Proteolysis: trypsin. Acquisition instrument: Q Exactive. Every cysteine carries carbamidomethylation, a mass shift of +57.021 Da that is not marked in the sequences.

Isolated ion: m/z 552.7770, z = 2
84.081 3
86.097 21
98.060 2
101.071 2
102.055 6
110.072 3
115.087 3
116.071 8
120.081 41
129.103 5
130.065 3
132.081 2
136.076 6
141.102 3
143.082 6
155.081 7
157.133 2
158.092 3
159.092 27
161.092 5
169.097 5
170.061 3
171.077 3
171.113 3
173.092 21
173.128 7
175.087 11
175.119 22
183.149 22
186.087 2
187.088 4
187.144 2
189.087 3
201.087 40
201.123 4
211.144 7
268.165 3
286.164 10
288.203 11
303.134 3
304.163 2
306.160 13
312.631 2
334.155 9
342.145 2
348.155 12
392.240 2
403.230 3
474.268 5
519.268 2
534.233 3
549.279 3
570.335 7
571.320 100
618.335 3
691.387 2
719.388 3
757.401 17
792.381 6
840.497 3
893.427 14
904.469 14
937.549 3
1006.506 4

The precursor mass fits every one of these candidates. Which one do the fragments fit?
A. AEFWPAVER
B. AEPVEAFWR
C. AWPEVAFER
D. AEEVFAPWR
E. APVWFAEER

AEFWPAVER, candidate A.

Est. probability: 99%
What each peak is:
- y1, 175.119
- y2, 304.163
- y3, 403.230
- y4, 474.268
- y5, 571.320
- y5^2, 286.164
- y6, 757.401
- y7, 904.469
- b2, 201.087
- b3, 348.155
- b4, 534.233
- y1-NH3, 158.092
- a2, 173.092
- internal PA-CO, 141.102
- internal PA, 169.097
- internal AV, 171.113
- internal PAV, 268.165
- internal FW-CO, 306.160
- internal FW, 334.155
- E immonium, 102.055
- F immonium, 120.081
- W immonium, 159.092